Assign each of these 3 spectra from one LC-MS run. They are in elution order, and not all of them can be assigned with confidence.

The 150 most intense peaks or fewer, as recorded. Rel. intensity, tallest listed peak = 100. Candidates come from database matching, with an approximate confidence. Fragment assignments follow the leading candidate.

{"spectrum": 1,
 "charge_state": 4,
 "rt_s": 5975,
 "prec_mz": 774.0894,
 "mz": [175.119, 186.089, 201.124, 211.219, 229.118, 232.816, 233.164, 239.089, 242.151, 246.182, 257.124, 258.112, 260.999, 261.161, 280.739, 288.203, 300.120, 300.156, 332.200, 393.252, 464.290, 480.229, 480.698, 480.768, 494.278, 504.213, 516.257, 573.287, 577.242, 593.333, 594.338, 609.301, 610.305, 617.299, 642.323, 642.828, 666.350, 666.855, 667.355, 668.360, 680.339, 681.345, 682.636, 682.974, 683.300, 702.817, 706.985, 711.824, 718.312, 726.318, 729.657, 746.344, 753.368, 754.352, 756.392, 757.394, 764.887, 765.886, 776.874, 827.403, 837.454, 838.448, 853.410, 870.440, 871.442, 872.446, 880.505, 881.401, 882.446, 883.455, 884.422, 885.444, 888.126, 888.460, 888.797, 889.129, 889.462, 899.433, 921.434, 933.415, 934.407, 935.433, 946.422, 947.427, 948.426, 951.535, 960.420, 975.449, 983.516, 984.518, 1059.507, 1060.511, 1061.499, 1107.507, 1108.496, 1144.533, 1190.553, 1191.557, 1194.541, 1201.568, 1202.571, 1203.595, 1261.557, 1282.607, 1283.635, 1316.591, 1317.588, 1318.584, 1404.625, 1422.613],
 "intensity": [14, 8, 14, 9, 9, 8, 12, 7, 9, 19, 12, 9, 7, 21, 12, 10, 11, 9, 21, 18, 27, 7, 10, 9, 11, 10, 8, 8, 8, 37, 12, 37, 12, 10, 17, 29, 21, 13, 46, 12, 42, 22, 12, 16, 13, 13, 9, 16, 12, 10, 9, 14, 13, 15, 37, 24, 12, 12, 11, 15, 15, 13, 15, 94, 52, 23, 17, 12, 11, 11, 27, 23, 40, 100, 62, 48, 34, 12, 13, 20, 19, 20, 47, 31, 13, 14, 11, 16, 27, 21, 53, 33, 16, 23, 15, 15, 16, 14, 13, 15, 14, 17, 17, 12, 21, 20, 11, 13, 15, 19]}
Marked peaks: 246.18 [y2 +VK], 393.25 [y3 +F], 464.29 [y4 +A], 593.33 [y5 +E], 756.39 [y6 +Y], 870.44 [y7 +N], 983.52 [y8 +I], 1144.53 [y9 +C(+58.01)], 1201.57 [y10 +G], 1316.59 [y11 +N(+0.98)], 746.34 [b6], 946.42 [b8 +EA], 1059.51 [b9 +L], 1190.55 [b10 +M], 853.41 [y7-NH3], 186.09 [b3-H2O 2+], 257.12 [internal AGQ], 300.16 [internal VEA], 594.34 [y5 M+1], 757.39 [y6 M+1], 871.44 [y7 M+1], 872.45 [y7 M+2], 947.43 [b8 M+1], 948.43 [b8 M+2], 984.52 [y8 M+1], 1060.51 [b9 M+1], 1191.56 [b10 M+1], 1202.57 [y10 M+1], 1317.59 [y11 M+1], 1318.58 [y11 M+2]
Possible peptides:
#1 MKEEEVEALMAGQEDSN(+0.98)GC(+58.01)INYEAFVK (85%)
#2 none of these (15%)
Backbone bonds with an ion: 14 of 26
Observed mass: 3092.328 Da

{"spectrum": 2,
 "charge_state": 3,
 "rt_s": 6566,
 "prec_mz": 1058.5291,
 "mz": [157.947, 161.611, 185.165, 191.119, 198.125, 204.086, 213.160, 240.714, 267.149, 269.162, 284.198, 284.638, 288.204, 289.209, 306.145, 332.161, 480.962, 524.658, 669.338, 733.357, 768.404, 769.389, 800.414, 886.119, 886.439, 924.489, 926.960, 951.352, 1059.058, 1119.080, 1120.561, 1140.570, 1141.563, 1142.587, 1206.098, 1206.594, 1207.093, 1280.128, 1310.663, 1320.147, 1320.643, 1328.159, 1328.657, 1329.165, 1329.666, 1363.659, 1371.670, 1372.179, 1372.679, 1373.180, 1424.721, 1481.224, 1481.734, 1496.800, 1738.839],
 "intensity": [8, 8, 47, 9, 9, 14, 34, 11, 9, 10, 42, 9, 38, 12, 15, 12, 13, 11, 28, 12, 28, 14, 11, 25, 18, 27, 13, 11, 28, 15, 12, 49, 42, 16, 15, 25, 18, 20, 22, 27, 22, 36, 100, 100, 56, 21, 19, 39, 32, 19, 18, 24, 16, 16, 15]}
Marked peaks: 288.20 [y2 +LR], 669.34 [y5 +HED], 768.40 [y6 +V], 924.49 [y8 +GV], 1140.57 [y10 +SE], 1424.72 [y13 +NAV], 926.96 [y17 2+], 1206.59 [y23 2+], 1280.13 [y24 2+ +F], 1328.66 [y25 2+ +P], 1372.18 [y26 2+ +S], 1481.22 [y28 2+ +AF], 213.16 [b2 +LV], 284.20 [b3 +A], 1320.15 [y25-NH3 2+], 1363.66 [y26-NH3 2+], 185.17 [a2], 306.15 [internal AFS], 332.16 [internal FSP], 289.21 [y2 M+1], 1207.09 [y23 2+ M+1], 1320.64 [y25-NH3 2+ M+1], 1329.17 [y25 2+ M+1], 1329.67 [y25 2+ M+2], 1372.68 [y26 2+ M+1], 1373.18 [y26 2+ M+2], 1481.73 [y28 2+ M+1]
Possible peptides:
#1 LVAFSPFSSSQVALEN(+0.98)ANAVSEGVVHEDLR (55%)
#2 LVAFSPFSSSQ(+0.98)VALENANAVSEGVVHEDLR (15%)
#3 LVAFSPFSSSQVALENAN(+0.98)AVSEGVVHEDLR (5%)
#4 none of these (25%)
Same sequence; the site is what is uncertain.
Observed mass: 3172.565 Da

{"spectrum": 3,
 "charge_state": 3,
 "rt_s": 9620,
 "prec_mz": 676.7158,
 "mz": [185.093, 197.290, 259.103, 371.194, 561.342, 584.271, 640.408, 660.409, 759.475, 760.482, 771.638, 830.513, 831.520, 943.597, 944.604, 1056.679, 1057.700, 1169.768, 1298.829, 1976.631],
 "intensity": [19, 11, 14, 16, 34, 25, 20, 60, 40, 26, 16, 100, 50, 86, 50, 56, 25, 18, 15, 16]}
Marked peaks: 561.34 [y4], 660.41 [y5 +V], 759.48 [y6 +V], 830.51 [y7 +A], 943.60 [y8 +L], 1056.68 [y9 +L], 1169.77 [y10 +L], 640.41 [y11-H2O 2+], 584.27 [b6-H2O], 259.10 [internal SGN], 371.19 [internal LEQ], 760.48 [y6 M+1], 831.52 [y7 M+1], 944.60 [y8 M+1]
Possible peptides:
#1 ETSGNLEQLLLAVVK(+58.01)SIR (35%)
#2 none of these (65%)
Observed mass: 2027.126 Da

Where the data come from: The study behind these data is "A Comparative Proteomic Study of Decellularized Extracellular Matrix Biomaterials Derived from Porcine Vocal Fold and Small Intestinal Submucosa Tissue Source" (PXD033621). Sampled organism(s): Sus scrofa. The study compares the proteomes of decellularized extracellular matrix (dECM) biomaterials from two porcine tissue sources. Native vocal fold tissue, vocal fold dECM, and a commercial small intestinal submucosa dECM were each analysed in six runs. Recorded for this sample: material: vocal fold; treatment: decellularized. The peptides come from proteins digested with trypsin. Mass spectrometer used: Orbitrap Fusion.